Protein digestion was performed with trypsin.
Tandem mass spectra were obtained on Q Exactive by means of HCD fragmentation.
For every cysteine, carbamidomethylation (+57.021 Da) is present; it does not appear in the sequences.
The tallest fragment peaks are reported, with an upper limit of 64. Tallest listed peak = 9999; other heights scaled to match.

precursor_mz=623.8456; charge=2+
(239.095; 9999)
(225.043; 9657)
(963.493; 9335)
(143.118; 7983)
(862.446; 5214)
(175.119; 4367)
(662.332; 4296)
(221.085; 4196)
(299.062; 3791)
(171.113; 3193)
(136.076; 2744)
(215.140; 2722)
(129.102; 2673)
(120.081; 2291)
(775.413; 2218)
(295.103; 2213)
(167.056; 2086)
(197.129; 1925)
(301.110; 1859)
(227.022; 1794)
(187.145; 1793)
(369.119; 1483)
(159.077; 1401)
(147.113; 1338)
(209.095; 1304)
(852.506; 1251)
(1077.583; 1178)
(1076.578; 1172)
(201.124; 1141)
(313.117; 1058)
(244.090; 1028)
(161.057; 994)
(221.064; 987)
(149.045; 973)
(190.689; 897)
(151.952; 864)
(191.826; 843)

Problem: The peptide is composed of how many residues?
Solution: A total of 11 residues.

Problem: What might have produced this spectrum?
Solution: GIITSINMLER (confidence 99%)

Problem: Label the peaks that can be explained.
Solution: {"143.118": "a2", "171.113": "b2", "175.119": "y1", "662.332": "y5", "775.413": "y6", "862.446": "y7", "963.493": "y8", "1076.578": "y9", "1077.583": "y9 13C"}

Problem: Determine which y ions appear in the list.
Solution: y1, y5, y6, y7, y8 and y9.

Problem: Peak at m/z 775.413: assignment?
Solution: Identity of m/z 775.413: y6 - the last 6 residues (INMLER), charge 1+.

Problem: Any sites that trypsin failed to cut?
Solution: None present.

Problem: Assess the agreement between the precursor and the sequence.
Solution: Compared with the calculated m/z (623.8448), the error amounts to +1.2 ppm.